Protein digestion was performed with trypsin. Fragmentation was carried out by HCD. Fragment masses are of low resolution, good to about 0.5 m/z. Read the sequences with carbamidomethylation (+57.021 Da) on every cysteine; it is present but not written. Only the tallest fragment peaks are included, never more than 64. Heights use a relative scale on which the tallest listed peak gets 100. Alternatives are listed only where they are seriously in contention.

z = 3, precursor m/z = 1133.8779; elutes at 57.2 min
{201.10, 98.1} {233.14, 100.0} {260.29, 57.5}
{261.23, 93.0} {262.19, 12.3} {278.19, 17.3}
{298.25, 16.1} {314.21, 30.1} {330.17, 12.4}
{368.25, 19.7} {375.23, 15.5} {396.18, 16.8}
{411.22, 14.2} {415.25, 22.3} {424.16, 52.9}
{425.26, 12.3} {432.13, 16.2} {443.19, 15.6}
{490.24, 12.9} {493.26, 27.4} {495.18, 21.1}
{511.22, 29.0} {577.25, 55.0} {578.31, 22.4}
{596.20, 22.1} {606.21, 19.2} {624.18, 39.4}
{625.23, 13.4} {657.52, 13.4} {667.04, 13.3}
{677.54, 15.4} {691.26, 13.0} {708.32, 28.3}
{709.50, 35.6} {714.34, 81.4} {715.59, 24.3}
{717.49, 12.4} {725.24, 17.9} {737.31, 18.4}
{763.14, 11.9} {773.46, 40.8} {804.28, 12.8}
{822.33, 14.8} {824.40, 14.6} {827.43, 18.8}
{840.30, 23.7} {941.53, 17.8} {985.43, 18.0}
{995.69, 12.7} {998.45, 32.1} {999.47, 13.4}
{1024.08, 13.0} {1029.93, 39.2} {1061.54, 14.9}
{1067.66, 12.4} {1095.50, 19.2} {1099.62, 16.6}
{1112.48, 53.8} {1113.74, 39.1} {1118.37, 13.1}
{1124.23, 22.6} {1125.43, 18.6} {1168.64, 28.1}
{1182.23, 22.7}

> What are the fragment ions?
b2 = 201.10, y6 = 714.34, y2 = 260.29, y5 = 577.25, y10 = 1112.48, y27+++ = 1029.93, y9 = 998.45, b3 = 314.21, y20++ = 1124.23, y5 M+1 = 578.31, y10-NH3 = 1095.50, y7 = 827.43, b6 = 737.31, y8 = 941.53, y3 = 375.23, b7 = 824.40, b4 = 411.22, y9 M+1 = 999.47, y4 = 490.24

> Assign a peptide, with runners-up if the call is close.
AELPYYSLTDYDTLTEVALENGNIHSDDLK
Posterior probability: 0.99

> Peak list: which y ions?
y2, y3, y4, y5, y6, y7, y8, y9, y10, y20 and y27.

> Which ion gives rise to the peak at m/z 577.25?
The peak at m/z 577.25 belongs to y5, i.e. the last 5 residues (SDDLK), charge 1+.

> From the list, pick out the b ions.
b2, b3, b4, b6 and b7.